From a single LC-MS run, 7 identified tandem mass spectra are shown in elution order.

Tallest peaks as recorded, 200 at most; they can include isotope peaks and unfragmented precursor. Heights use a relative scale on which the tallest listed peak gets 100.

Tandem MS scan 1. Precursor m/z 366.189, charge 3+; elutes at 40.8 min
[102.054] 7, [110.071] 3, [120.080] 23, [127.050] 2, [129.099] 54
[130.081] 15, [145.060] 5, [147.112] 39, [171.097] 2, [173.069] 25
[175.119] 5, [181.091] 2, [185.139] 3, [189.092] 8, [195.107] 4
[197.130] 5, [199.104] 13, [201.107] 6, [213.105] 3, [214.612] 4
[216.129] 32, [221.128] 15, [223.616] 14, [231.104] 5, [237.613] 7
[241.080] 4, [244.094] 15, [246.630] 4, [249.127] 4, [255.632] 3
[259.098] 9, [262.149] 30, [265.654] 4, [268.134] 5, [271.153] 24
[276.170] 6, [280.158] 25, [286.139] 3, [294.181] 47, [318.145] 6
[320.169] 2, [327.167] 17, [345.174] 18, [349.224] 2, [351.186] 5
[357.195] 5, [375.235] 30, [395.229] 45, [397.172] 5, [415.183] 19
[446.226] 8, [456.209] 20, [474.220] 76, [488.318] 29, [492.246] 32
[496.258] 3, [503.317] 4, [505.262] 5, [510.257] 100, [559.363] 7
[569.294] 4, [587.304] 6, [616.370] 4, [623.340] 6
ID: SKEEIDTFK [99%]
Monoisotopic mass: 1095.5448 Da
Matched intensity: 50%
From protein: Large ribosomal subunit protein uL10 (HPBE_LOCUS182, A0A183F257)
Location: 439-447
Order not shown by the fragments: K2-E3
Fragment ions: y1 (147.112), y2 (294.181), y3 (395.229), y4 (510.257), y4^2 (255.632), y5 (623.340), y8^2 (505.262), b3 (345.174), b4 (474.220), b4^2 (237.613), b5 (587.304), y2-18 (276.170), y4-18 (492.246), y8-18^2 (496.258), b3-18 (327.167), b4-18 (456.209), b5-18 (569.294), a4 (446.226), E immonium (102.054), F immonium (120.080)

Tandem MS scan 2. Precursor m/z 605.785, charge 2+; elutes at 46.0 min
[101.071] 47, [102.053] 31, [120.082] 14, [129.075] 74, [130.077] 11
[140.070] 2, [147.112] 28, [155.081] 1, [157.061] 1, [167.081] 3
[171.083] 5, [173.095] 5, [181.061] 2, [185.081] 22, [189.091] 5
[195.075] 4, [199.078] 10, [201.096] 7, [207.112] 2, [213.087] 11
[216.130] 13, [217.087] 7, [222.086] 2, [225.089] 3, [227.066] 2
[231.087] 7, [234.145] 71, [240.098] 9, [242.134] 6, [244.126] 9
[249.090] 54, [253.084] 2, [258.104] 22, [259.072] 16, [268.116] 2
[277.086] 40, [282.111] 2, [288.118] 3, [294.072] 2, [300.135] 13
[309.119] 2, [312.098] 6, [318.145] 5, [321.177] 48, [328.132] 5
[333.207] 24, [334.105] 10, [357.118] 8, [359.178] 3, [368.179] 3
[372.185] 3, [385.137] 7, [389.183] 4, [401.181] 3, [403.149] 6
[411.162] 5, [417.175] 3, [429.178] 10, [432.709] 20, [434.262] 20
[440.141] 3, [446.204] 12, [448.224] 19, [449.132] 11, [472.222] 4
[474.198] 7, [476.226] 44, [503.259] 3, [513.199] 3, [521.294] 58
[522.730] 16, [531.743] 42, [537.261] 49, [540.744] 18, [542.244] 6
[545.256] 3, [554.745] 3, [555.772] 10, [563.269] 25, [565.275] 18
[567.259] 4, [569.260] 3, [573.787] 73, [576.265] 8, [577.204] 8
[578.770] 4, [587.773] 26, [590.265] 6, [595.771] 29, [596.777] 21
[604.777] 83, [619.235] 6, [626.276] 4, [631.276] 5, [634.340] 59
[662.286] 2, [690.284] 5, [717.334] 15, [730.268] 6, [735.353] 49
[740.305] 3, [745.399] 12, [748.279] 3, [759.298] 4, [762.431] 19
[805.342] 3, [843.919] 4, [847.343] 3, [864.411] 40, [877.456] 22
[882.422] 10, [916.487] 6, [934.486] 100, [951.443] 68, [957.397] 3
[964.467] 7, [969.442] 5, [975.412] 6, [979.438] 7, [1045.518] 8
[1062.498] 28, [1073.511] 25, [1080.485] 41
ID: M[+15.9949]EGDQLSLSSK [99%]
Monoisotopic mass: 1209.5547 Da
Matched intensity: 37%
From protein: Lipocln_cytosolic_FA-bd_dom domain-containing protein (HPBE_LOCUS12866, A0A183FWN1)
Location: 84-94
Order not shown by the fragments: M1-E2, Q5-L6
Fragment ions: y1 (147.112), y2 (234.145), y3 (321.177), y4 (434.262), y5 (521.294), y7 (762.431), y8 (877.456), y9 (934.486), b2 (277.086), b3 (334.105), b4 (449.132), b6 (690.284), y2-18 (216.130), y7-17 (745.399), y9-18 (916.487), y10-18 (1045.518), b2-64 (213.087), b2-18 (259.072), b4-64 (385.137), b6-64 (626.276), b7-18 (759.298), a2 (249.090), a6 (662.286), parent-64^2 (573.787), Q immonium (101.071), E immonium (102.053)

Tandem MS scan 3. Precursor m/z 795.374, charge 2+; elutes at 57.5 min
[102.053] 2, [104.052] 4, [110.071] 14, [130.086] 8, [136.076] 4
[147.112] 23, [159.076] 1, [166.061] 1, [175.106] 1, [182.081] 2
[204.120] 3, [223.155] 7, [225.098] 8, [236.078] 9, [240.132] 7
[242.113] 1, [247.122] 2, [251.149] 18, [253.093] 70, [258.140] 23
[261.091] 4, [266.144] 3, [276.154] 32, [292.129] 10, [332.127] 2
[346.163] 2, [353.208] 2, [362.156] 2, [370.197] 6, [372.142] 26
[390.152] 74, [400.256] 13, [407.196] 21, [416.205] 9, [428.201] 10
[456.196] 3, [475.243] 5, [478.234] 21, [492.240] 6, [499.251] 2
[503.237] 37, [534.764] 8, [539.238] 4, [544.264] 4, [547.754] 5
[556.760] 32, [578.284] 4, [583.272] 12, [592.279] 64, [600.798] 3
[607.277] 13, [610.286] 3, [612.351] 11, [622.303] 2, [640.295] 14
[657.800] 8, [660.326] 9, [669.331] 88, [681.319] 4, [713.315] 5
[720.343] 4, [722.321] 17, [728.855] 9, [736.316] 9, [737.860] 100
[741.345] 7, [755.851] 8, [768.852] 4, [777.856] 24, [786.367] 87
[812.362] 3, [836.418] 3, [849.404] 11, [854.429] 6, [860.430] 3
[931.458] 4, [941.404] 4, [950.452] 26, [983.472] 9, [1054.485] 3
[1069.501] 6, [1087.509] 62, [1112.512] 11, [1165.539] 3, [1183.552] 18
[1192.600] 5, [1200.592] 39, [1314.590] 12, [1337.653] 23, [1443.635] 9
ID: DHHLHTLEEAMEK [99%]
Monoisotopic mass: 1588.7304 Da
Matched intensity: 85%
From protein: F-BAR domain-containing protein (HPBE_LOCUS9834, A0A3P7ZEG5)
Location: 677-689
Order not shown by the fragments: none
Fragment ions: y1 (147.112), y2 (276.154), y3 (407.196), y4 (478.234), y5 (607.277), y6 (736.316), y7 (849.404), y8 (950.452), y9 (1087.509), y9^2 (544.264), y10 (1200.592), y10^2 (600.798), y11 (1337.653), y11^2 (669.331), y12^2 (737.860), b2 (253.093), b3 (390.152), b4 (503.237), b5 (640.295), b6 (741.345), b7 (854.429), b8 (983.472), b8^2 (492.240), b9 (1112.512), b9^2 (556.760), b10 (1183.552), b10^2 (592.279), b11 (1314.590), b11^2 (657.800), b12 (1443.635), b12^2 (722.321), y1-17 (130.086), y7-18^2 (416.205), y9-18 (1069.501), y11-18^2 (660.326), y12-18^2 (728.855), b3-18 (372.142), b7-18 (836.418), b9-18^2 (547.754), b10-18 (1165.539), b10-18^2 (583.272), b12-18^2 (713.315), a2 (225.098), a3 (362.156), a4 (475.243), parent-18^2 (786.367), internal-HL-28 (223.155), internal-HL (251.149), internal-ME (261.091), internal-EAM (332.127), M immonium (104.052), H immonium (110.071)

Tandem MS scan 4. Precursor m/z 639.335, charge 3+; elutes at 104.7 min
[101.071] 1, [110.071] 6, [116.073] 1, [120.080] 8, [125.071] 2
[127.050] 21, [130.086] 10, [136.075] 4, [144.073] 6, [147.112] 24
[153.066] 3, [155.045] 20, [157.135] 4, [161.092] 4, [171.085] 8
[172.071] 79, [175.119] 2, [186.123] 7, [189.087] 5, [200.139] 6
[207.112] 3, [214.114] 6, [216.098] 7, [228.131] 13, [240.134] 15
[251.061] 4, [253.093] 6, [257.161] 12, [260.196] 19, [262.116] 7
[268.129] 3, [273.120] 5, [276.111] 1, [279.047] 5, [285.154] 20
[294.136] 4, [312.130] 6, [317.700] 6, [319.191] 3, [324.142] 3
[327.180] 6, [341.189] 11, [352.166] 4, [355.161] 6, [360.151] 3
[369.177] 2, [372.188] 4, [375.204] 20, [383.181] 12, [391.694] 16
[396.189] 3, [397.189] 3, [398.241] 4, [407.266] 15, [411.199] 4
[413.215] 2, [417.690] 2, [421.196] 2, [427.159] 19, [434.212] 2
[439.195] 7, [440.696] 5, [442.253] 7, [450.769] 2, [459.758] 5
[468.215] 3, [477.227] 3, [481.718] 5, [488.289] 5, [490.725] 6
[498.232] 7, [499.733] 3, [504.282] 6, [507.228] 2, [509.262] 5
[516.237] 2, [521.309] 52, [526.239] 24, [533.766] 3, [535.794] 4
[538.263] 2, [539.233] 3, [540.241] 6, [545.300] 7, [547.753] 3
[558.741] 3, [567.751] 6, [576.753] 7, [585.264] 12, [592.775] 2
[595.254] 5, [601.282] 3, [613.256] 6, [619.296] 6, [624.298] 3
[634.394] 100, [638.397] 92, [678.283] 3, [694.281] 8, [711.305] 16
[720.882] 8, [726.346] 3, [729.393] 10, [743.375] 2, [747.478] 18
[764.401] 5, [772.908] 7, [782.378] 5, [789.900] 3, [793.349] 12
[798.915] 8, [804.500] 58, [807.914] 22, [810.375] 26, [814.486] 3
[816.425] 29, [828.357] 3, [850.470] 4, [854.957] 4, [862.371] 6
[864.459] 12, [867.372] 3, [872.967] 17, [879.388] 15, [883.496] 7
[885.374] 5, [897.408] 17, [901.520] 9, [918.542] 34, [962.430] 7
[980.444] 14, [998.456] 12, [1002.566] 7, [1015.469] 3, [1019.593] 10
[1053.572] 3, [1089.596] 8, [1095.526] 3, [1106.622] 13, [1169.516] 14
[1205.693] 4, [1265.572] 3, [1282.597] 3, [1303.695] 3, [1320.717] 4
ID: GNISSHDVSTNGLINFIK [99%]
Monoisotopic mass: 1914.9799 Da
Matched intensity: 66%
From protein: Glucose-6-phosphate isomerase (HPBE_LOCUS20202, A0A3P8AVX7)
Location: 532-549
Order not shown by the fragments: G1-N2
Fragment ions: y1 (147.112), y2 (260.196), y3 (407.266), y4 (521.309), y5 (634.394), y5^2 (317.700), y6 (747.478), y7 (804.500), y8 (918.542), y9 (1019.593), y10 (1106.622), y11 (1205.693), y12 (1320.717), y13^2 (729.393), y14^2 (772.908), y15^2 (816.425), y16^2 (872.967), b2 (172.071), b3 (285.154), b4 (372.188), b7 (711.305), b8 (810.375), b9 (897.408), b10 (998.456), b10^2 (499.733), b12 (1169.516), b12^2 (585.264), b13 (1282.597), y1-17 (130.086), y4-17 (504.282), y8-17 (901.520), y9-17 (1002.566), y10-17 (1089.596), y10-17^2 (545.300), y12-17 (1303.695), y13-17^2 (720.882), y14-17^2 (764.401), y15-17^2 (807.914), y16-17^2 (864.459), b2-17 (155.045), b3-17 (268.129), b4-17 (355.161), b7-17 (694.281), b8-17 (793.349), b9-18 (879.388), b9-17^2 (440.696), b10-18 (980.444), b10-18^2 (490.725), b11-18^2 (547.753), b12-17^2 (576.753), b13-17 (1265.572), a3 (257.161), a8 (782.378), internal-ST-28 (161.092), internal-ST (189.087), internal-TN (216.098), internal-HD (253.093), internal-TNG (273.120), internal-SSH (312.130), internal-STNG (360.151), internal-INF (375.204), internal-NGLI (398.241), internal-SSHD (427.159), internal-SHDV (439.195), internal-LINF (488.289), H immonium (110.071), F immonium (120.080)

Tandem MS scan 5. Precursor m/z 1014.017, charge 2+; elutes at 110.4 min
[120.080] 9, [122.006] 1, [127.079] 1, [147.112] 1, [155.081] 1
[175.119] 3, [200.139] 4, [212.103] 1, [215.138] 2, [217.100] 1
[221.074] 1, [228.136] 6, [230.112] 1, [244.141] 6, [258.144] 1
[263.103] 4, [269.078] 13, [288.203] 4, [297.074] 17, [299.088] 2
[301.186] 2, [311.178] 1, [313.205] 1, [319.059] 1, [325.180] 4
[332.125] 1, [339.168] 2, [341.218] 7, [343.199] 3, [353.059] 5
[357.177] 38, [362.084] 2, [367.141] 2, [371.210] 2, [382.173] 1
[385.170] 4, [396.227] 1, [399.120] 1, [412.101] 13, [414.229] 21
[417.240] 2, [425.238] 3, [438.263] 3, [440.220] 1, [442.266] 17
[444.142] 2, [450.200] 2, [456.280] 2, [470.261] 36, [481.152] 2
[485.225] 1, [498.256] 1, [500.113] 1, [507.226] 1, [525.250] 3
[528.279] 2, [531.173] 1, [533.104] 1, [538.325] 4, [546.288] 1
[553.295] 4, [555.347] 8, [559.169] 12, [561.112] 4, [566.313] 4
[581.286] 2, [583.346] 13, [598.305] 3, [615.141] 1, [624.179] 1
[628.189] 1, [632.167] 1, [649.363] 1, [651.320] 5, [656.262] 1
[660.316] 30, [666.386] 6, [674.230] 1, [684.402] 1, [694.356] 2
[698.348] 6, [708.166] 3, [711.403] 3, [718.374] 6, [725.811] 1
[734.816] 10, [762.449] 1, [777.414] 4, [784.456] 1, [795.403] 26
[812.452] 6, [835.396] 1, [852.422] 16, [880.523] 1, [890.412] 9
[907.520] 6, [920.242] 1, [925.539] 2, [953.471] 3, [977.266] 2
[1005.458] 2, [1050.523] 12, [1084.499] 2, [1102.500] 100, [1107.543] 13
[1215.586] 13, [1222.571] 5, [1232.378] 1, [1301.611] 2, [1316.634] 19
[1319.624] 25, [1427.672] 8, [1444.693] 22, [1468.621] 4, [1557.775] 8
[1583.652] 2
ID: LENLIQTIPDGDATEELR [98%]
Monoisotopic mass: 2026.0219 Da
Matched intensity: 49%
From protein: KASH domain-containing protein (HPBE_LOCUS4197, A0A3P8AH06)
Location: 973-990
Order not shown by the fragments: L1-N3, D10-D12, A13-T14
Fragment ions: y1 (175.119), y2 (288.203), y4 (546.288), y6 (718.374), y9 (1005.458), y10 (1102.500), y11 (1215.586), y12 (1316.634), y13 (1444.693), y14 (1557.775), b3 (357.177), b4 (470.261), b5 (583.346), b6 (711.403), b7 (812.452), b8 (925.539), y4-18 (528.279), y10-18 (1084.499), y13-17 (1427.672), b3-18 (339.168), b5-17 (566.313), b8-18 (907.520), a2 (215.138), a4 (442.266), a5 (555.347), a7 (784.456), internal-NL-28 (200.139), internal-QT-18 (212.103), internal-NL (228.136), internal-QT (230.112), internal-NLI (341.218), internal-IQT (343.199), internal-LIQT (456.280)

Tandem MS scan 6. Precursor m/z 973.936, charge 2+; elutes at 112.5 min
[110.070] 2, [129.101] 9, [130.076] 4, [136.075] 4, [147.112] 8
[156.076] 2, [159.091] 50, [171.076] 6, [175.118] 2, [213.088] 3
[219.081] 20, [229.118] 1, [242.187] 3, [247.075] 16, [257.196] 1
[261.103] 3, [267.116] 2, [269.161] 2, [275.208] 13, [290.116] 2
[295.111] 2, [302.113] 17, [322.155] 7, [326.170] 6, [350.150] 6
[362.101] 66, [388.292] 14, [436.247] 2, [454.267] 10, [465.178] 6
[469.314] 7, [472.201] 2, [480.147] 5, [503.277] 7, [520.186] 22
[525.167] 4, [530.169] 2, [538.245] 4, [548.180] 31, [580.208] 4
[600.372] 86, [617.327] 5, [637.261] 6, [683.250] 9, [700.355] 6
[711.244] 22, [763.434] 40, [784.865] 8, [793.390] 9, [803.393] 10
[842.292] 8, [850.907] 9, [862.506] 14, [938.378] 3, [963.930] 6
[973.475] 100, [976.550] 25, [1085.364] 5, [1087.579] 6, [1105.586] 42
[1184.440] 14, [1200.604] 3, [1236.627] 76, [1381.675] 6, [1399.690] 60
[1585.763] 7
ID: DMDWYMENVYPDLKK [99%]
Monoisotopic mass: 1945.8590 Da
Matched intensity: 79%
From protein: Glyco_trans_2-like domain-containing protein (HPBE_LOCUS19325, A0A183GB74)
Location: 350-364
Order not shown by the fragments: D1-M2, P11-D12
Fragment ions: y1 (147.112), y2 (275.208), y3 (388.292), y5 (600.372), y6 (763.434), y7 (862.506), y8 (976.550), y9 (1105.586), y10 (1236.627), y11 (1399.690), y11^2 (700.355), y12 (1585.763), y12^2 (793.390), y13^2 (850.907), b2 (247.075), b3 (362.101), b4 (548.180), b5 (711.244), b6 (842.292), b8 (1085.364), b9 (1184.440), y1-18 (129.101), y2-18 (257.196), y9-18 (1087.579), y11-18 (1381.675), b4-18 (530.169), a2 (219.081), a4 (520.186), a5 (683.250), internal-PD (213.088), internal-DL (229.118), internal-LK (242.187), internal-YM-28 (267.116), internal-YM (295.111), internal-DW (302.113), internal-WY-28 (322.155), internal-PDL (326.170), internal-WY (350.150), internal-PDLK (454.267), internal-DWY (465.178), Y immonium (136.075), W immonium (159.091)

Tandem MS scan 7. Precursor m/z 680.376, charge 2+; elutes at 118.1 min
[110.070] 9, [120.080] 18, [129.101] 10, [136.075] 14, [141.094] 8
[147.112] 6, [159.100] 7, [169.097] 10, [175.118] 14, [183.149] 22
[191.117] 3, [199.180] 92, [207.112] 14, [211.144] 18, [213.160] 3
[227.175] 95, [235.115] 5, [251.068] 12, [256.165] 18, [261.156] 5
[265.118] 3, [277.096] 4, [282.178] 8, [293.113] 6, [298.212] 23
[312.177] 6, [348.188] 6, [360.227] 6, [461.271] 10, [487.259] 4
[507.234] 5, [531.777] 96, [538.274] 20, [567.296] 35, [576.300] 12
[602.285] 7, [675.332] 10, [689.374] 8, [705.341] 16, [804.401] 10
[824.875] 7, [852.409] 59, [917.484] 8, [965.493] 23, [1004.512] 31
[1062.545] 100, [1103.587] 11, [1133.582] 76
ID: IIAPIFEDLSNK [99%]
Monoisotopic mass: 1358.7446 Da
Matched intensity: 75%
From protein: Thioredoxin (HPBE_LOCUS14639, A0A183G0L0)
Location: 38-49
Order not shown by the fragments: none
Fragment ions: y1 (147.112), y2 (261.156), y3 (348.188), y4 (461.271), y5 (576.300), y6 (705.341), y7 (852.409), y8 (965.493), y9 (1062.545), y9^2 (531.777), y10 (1133.582), y10^2 (567.296), b2 (227.175), b3 (298.212), y1-18 (129.101), a2 (199.180), internal-AP (169.097), internal-PI-28 (183.149), internal-PI (211.144), internal-PIFED (602.285), F immonium (120.080)

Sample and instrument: The sample was taken from Heligmosomoides polygyrus bakeri. The sample: material: excretory-secretory products; time: L4 stage (6 days post infection). Digestion: trypsin. For these measurements the instrument was LTQ Orbitrap Elite.